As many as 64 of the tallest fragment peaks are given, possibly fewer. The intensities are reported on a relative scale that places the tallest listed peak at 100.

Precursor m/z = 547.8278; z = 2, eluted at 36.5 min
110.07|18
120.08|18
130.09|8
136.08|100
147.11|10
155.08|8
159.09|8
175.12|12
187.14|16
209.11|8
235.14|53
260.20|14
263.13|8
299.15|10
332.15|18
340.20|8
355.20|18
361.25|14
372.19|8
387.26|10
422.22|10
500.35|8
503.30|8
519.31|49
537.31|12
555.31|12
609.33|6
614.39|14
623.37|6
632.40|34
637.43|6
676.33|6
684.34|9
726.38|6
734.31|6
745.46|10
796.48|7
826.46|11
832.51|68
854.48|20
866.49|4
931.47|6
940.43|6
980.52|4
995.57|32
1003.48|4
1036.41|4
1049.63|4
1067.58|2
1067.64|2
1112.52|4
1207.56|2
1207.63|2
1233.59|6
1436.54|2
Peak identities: imm Y at 136.08, y1 at 147.11, a2 at 235.14, b2 at 263.13, b3-H2O at 332.15, y3 at 361.25, y5 at 519.31, y6-H2O at 614.39, y6 at 632.40, y8 at 832.51, y9 at 995.57
Top candidate: VYSILGTTLK - very strong, 99%
Chemical formula: C51H87N11O15; Theoretical neutral mass: 1093.6383 Da; Explained intensity: 53%; Bond coverage: 6 of 9; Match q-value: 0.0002; Source protein: WD repeat-containing protein 1 (WDR1, G1SHS7); Position in protein: 455-464; Protein's organism: Oryctolagus cuniculus; Precursor neutral mass: 1093.641 Da

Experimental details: The sample was prepared from Oryctolagus cuniculus cuniculus. Proteolysis was carried out with trypsin. The instrument used was TripleTOF 5600.